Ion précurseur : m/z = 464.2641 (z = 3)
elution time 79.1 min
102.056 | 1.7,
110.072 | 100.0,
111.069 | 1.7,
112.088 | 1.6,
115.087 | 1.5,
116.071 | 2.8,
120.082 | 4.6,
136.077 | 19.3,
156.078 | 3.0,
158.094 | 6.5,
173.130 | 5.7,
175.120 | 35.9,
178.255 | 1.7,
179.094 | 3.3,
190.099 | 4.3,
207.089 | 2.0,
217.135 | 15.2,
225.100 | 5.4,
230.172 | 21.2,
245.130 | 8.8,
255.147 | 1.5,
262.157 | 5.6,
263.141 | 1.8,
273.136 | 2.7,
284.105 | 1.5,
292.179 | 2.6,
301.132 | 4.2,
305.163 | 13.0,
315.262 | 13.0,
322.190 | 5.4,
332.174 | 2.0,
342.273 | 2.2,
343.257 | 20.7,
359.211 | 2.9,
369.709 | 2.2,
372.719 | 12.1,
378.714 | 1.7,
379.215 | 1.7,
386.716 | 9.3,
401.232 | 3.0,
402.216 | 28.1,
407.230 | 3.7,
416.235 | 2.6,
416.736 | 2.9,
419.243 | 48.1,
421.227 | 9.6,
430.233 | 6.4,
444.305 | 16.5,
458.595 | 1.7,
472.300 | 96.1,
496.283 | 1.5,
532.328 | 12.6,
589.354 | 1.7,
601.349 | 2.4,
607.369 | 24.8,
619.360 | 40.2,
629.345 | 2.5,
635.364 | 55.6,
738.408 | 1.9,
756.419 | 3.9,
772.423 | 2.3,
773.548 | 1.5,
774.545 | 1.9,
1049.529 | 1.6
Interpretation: [TMT6plex]-IEYHSIPFR [99%]
Modifications: a TMT 6/10/11-plex tag on the N-terminus | Chemical formula: C63[13C]4H100N15[15N]O16 | Calculated monoisotopic mass: 1389.7608 Da | Bond coverage: 8 of 8 | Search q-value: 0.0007 | Organism: Desulfitobacterium hafniense | Observed mass: 1389.770 Da | Residues the ladder does not order: none
Assigned peaks:
mz,ion
102.056,immonium E
110.072,immonium H
112.088,immonium R-NH3
120.082,immonium F
136.077,immonium Y
158.094,y1-NH3
175.120,y1
207.089,int HS-H2O
217.135,int PF-CO
225.100,int HS
230.172,whole tag
245.130,int PF
273.136,int YH-CO
301.132,int YH
305.163,y2-NH3
315.262,a1
322.190,y2
343.257,b1
369.709,y6-H2O 2+
378.714,y6 2+
386.716,b4 2+
401.232,y3-H2O
402.216,y3-NH3
419.243,y3
421.227,b5-H2O 2+
430.233,b5 2+
444.305,a2
472.300,b2
532.328,y4
601.349,y5-H2O
607.369,a3
619.360,y5
635.364,b3
738.408,y6-H2O
756.419,y6
772.423,b4

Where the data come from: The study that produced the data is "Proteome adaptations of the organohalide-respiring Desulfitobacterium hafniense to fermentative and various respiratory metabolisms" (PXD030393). Sample origin: Desulfitobacterium hafniense DCB-2. Experimental condition: strain: DCB-2; material: cells; extract: OFF-Gel peptide fraction; fraction: 10. The protease used was trypsin. Instrument and fragmentation method: Orbitrap Fusion Lumos, HCD.